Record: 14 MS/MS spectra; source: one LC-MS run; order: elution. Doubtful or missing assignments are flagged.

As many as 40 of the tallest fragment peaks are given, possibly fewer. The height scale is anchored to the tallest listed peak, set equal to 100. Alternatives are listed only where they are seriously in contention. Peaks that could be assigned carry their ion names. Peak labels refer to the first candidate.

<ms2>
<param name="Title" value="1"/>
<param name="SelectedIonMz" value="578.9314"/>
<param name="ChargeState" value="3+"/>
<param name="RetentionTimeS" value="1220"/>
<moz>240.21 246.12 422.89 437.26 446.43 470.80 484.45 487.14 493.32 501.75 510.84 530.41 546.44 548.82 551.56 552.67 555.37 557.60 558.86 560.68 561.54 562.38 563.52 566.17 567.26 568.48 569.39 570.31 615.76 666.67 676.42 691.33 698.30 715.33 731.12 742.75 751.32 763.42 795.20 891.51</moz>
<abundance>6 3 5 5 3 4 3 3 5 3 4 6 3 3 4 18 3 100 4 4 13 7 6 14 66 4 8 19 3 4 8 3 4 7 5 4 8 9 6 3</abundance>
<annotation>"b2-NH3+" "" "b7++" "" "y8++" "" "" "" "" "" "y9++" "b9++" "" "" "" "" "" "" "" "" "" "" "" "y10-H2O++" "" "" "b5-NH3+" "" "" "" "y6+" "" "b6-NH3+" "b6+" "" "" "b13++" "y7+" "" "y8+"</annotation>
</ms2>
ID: [+57.0215]-QAEEAEEQSNTNLSK, less likely, 25%; QAEE[+57.0215]AEEQSNTNLSK, less likely, 5%; QAE[+57.0215]EAEEQSNTNLSK, less likely, 5%; none of these, more likely than not, 65%
Observed mass: 1733.772 Da

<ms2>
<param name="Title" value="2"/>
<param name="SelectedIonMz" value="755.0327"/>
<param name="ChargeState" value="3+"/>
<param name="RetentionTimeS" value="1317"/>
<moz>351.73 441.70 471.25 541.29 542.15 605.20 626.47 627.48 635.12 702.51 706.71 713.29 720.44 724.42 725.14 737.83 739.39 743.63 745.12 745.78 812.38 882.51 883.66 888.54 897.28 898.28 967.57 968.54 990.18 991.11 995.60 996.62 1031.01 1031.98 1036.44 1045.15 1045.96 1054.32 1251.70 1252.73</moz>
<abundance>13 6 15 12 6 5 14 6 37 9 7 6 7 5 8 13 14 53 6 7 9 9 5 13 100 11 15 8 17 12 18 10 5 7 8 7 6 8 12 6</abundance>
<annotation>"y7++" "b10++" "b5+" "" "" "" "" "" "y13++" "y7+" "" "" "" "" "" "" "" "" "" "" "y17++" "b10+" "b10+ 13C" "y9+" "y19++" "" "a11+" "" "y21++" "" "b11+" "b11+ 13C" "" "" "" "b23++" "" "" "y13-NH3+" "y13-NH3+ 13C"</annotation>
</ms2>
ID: GARGEP[+15.9949]GPSGLP[+15.9949]GPP[+15.9949]GERGGP[+15.9949]GSR, less likely, 25%; GARGEP[+15.9949]GPSGLP[+15.9949]GP[+15.9949]PGERGGP[+15.9949]GSR, less likely, 5%; none of these, more likely than not, 70%
Observed mass: 2262.076 Da

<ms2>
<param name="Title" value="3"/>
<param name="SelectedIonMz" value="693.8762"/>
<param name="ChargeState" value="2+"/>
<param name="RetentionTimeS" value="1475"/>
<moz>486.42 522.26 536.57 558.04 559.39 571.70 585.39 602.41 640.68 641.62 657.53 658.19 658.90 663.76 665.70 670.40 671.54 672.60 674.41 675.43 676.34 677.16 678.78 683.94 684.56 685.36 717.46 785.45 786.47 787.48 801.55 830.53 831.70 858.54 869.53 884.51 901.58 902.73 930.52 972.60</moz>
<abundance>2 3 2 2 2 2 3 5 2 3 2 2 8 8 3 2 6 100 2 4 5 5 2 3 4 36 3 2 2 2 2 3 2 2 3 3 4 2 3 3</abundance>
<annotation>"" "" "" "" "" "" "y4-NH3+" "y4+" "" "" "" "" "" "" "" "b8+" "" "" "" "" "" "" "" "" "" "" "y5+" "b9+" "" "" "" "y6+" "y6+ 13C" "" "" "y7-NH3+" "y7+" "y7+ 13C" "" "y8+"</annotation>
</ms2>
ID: SNAAAAALDKK[+43.0058]QR, about even, 50%; SNAAAAALDK[+43.0058]KQR, less likely, 35%
Observed mass: 1385.738 Da

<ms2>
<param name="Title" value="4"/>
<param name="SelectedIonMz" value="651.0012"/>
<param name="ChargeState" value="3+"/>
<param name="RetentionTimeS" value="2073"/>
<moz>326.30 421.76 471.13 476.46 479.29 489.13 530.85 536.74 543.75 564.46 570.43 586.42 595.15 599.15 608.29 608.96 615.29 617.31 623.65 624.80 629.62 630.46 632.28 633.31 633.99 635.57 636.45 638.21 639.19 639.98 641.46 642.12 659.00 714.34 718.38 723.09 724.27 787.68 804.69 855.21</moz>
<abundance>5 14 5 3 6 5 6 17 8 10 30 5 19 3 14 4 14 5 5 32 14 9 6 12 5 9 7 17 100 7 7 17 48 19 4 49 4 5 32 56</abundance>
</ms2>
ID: none found
Observed mass: 1949.982 Da

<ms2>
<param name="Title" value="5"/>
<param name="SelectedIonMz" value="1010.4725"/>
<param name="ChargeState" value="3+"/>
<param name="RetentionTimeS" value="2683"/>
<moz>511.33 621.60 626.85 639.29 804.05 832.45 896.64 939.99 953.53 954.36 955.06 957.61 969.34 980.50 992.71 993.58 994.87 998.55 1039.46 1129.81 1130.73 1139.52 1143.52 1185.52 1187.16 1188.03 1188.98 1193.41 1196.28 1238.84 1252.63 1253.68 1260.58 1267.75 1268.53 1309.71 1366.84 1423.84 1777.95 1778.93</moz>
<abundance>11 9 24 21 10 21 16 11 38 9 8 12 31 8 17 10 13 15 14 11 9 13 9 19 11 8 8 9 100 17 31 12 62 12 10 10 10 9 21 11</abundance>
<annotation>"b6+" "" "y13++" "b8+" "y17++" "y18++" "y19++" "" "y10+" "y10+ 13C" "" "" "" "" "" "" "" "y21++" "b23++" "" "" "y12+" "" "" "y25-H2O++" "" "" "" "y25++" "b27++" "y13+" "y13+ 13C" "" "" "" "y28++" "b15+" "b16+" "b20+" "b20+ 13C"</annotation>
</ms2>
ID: GP[+15.9949]P[+15.9949]GAVGAP[+15.9949]GPQGFQGPAGEP[+15.9949]GEP[+15.9949]GQTGPAGPR, less likely, 35%; none of these, more likely than not, 65%
Observed mass: 3028.396 Da

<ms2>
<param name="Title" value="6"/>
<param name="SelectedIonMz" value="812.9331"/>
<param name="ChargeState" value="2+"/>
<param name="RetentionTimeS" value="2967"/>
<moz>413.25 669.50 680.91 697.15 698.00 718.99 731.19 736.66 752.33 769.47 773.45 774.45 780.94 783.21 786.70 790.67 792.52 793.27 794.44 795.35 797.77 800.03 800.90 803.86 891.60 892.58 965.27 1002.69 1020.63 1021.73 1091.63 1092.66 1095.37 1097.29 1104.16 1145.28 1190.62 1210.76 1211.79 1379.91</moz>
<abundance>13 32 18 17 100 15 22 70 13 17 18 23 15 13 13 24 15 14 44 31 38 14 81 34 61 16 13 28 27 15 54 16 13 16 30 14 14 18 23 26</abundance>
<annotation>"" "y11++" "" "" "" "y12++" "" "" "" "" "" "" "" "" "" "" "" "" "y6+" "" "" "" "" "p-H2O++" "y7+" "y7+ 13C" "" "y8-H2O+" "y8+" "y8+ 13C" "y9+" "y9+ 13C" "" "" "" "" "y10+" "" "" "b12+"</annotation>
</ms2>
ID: TSVFVAEPK[+57.0215]ESFVK, about even, 40%; TSVFVAEPKE[+57.0215]SFVK, less likely, 25%; none of these, less likely, 35%
Observed mass: 1623.852 Da

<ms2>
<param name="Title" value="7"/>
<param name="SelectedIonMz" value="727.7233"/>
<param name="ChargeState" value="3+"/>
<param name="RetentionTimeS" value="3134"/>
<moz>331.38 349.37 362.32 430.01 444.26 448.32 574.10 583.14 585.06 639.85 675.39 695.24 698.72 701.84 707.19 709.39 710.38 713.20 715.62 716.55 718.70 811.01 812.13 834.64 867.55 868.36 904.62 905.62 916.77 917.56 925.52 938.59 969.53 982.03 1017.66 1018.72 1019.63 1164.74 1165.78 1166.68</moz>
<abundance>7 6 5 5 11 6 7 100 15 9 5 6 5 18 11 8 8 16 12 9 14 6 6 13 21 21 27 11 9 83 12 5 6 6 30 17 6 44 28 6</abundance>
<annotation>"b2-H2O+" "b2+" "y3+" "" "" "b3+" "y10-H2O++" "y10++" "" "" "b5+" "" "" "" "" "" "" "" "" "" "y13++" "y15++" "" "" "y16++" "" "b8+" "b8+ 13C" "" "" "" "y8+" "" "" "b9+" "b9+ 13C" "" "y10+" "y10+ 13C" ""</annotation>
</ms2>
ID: [+57.0215]-YKVLNASAIPEGQYIDSKK, about even, 50%; YK[+57.0215]VLNASAIPEGQYIDSKK, less likely, 25%; none of these, less likely, 25%
Observed mass: 2180.148 Da

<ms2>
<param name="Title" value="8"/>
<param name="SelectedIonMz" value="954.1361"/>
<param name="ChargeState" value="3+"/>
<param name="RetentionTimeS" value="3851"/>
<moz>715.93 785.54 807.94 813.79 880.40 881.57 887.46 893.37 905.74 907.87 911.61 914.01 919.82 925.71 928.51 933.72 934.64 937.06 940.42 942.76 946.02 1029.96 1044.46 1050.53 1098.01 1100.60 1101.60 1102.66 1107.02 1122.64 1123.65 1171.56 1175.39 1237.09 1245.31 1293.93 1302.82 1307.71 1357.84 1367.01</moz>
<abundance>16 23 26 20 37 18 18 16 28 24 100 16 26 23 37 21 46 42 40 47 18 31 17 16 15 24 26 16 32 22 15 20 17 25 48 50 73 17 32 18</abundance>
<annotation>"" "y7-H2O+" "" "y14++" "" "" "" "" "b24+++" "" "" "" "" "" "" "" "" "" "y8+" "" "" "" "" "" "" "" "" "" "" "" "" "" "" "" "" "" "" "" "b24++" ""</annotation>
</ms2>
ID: ALQEAHQQTLDDLQAEEDKVNTLTK with a sodium ion in place of a proton (+21.982 Da) (unlocalised), about even, 40%; none of these, about even, 60%
Observed mass: 2859.386 Da

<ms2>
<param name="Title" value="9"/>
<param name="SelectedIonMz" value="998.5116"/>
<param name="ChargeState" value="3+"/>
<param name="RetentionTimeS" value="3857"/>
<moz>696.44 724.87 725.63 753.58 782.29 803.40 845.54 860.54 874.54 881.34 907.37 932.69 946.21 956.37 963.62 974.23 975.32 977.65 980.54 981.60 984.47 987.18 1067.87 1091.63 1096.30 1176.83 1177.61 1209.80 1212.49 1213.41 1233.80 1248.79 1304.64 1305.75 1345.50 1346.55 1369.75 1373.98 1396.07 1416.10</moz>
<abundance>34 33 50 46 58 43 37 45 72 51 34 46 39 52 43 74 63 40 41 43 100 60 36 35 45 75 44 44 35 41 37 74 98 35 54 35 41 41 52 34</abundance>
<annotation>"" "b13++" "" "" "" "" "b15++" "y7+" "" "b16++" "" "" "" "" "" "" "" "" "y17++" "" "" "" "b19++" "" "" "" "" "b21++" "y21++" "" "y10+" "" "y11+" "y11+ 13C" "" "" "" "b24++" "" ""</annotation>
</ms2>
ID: KALQEAHQQALDDLQAEEDK[+57.0215]VNTLTK, less likely, 15%; KALQEAHQQALDDLQAEED[+57.0215]KVNTLTK, less likely, 10%; KALQEAHQQALDDLQAE[+57.0215]EDKVNTLTK, less likely, 10%; none of these, more likely than not, 65%
Observed mass: 2992.513 Da

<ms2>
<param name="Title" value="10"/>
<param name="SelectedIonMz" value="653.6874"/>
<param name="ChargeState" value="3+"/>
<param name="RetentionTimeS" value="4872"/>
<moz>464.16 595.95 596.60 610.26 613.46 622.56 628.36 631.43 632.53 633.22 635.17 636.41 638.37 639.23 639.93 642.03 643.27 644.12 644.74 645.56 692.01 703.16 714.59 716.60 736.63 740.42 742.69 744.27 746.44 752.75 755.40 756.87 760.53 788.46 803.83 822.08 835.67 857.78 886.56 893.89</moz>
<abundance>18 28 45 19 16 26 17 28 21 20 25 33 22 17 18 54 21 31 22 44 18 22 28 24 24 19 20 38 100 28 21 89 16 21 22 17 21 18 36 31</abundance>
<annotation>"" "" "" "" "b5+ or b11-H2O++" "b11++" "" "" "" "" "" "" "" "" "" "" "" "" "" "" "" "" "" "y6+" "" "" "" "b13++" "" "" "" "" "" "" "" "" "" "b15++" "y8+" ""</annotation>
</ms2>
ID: [+57.0215]-VKNLTEEMAGLDEIIVK, less likely, 20%; VK[+57.0215]NLTEEMAGLDEIIVK, less likely, 5%; none of these, more likely than not, 75%
Observed mass: 1958.040 Da

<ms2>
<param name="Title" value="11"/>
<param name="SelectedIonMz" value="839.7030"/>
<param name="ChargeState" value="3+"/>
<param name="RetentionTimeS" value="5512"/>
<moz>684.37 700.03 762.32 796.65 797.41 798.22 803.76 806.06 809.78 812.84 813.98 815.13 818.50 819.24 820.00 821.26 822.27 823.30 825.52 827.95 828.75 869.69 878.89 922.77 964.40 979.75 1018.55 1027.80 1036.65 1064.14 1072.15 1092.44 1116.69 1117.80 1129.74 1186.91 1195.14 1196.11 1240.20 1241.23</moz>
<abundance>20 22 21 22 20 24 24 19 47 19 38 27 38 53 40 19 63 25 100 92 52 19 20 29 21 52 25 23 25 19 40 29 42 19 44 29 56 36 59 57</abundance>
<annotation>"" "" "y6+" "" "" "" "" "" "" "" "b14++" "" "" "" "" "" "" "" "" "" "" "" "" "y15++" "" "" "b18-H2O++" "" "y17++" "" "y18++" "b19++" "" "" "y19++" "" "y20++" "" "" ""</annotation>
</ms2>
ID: KMDADLSQLQTEVEEAVQEC[+57.0215]R and a calcium ion in place of two protons (+37.947 Da), position not fixed by the fragments, highly likely, 90%
Protein: Myosin-7 (Myh7, Q91Z83); Location: 1729-1749; Observed mass: 2516.087 Da

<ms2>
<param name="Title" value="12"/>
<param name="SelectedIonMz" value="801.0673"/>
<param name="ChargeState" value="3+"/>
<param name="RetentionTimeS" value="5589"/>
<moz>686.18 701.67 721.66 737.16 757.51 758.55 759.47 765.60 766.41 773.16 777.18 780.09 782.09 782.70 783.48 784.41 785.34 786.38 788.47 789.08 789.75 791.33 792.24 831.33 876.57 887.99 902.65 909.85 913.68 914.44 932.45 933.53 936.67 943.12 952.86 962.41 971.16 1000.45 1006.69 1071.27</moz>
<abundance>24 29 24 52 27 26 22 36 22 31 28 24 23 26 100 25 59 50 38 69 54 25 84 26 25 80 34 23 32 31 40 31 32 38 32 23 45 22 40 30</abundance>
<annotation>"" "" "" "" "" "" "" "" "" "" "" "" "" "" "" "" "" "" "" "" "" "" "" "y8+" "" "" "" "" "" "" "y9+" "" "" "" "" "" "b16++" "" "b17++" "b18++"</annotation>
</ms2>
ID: [+57.0215]-ENKNLQQEISDLTEQIAEGGK, less likely, 25%; ENK[+57.0215]NLQQEISDLTEQIAEGGK, less likely, 5%; none of these, more likely than not, 70%
Observed mass: 2400.180 Da

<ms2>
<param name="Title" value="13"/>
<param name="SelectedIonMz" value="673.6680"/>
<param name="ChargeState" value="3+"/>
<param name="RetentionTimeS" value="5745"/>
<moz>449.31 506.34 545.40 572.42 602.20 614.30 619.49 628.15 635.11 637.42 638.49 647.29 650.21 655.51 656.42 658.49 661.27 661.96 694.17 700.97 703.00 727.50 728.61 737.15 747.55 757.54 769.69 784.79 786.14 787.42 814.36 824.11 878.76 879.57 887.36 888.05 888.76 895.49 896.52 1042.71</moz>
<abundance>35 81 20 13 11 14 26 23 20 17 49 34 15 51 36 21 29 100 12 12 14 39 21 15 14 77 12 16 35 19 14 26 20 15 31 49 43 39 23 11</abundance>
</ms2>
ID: none found
Observed mass: 2017.982 Da

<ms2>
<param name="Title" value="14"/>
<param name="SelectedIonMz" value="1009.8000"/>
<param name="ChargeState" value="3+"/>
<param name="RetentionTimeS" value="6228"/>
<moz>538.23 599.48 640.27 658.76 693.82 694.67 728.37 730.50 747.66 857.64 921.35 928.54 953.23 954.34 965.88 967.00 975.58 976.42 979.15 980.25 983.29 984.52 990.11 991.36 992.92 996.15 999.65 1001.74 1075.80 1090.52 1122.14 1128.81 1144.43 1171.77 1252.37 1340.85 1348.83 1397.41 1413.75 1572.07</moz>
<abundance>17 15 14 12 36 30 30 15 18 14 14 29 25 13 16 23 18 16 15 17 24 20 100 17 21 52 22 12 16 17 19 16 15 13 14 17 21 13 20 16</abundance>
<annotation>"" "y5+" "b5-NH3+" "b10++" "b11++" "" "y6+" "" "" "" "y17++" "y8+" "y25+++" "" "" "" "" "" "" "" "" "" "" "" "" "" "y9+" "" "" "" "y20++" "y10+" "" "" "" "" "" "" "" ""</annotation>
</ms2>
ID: [+43.0058]-QVEQEKC[+57.0215]ELQAALEEAEASLEHEEGK, less likely, 30%; none of these, more likely than not, 70%
Observed mass: 3026.378 Da

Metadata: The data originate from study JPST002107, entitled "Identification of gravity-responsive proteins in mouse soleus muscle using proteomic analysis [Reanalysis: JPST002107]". Organism: Mus musculus. The sample: strain: C57BL/6J; material: soleus muscle; treatment: hindlimb unloading. Peptides were produced with trypsin as the protease. Analysis was carried out on LTQ Orbitrap Elite. Low-resolution MS/MS; allow 0.5 m/z on fragment masses.